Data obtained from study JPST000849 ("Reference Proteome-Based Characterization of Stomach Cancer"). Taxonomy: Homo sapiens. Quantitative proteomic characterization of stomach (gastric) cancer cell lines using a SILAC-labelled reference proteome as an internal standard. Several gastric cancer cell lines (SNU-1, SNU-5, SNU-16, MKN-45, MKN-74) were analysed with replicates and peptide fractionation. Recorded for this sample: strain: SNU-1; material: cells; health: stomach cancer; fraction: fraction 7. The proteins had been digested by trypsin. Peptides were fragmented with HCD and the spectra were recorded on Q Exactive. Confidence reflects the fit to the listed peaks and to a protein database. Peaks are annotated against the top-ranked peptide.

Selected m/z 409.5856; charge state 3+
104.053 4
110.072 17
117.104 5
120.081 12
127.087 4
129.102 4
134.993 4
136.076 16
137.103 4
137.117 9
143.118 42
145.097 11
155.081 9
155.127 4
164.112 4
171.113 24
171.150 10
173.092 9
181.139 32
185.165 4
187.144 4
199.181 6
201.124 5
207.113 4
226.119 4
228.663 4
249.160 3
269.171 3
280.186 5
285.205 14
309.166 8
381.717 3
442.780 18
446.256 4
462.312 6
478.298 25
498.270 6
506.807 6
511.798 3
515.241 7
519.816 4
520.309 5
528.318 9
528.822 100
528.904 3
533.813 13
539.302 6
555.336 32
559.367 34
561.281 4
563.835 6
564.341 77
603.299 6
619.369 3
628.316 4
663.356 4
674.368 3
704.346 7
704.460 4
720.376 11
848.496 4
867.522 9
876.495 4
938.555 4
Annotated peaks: 136.076 Y immonium | 143.118 a_2 | 145.097 internal AT-28 | 155.081 internal AT-18 | 164.112 y_1-17 | 171.113 b_2 | 173.092 internal AT | 181.139 y_1 | 280.186 y_5^2 | 442.780 y_7^2 | 462.312 y_4 | 478.298 y_8^2 | 519.816 y_9-18^2 | 520.309 y_9-17^2 | 528.822 y_9^2 | 555.336 y_10-18^2 | 559.367 y_5 | 564.341 y_10^2 | 704.460 y_6-17 | 867.522 y_7-17 | 938.555 y_8-17
Interpretation: VATAYR[+6.0201]PPALR[+6.0201]
Assignment confidence: very strong
Mods: a heavy SILAC label on R6 and a heavy SILAC label on R11; Elemental formula: C43[13C]12H91N17O14; Calculated mass: 1225.7334 Da; Bonds covered: 7 of 10; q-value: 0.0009; Protein match: Eukaryotic translation initiation factor 2A (EIF2A, Q9BY44); Protein's organism: Homo sapiens; Stretches of unproven order: Y5-R6, P8-L10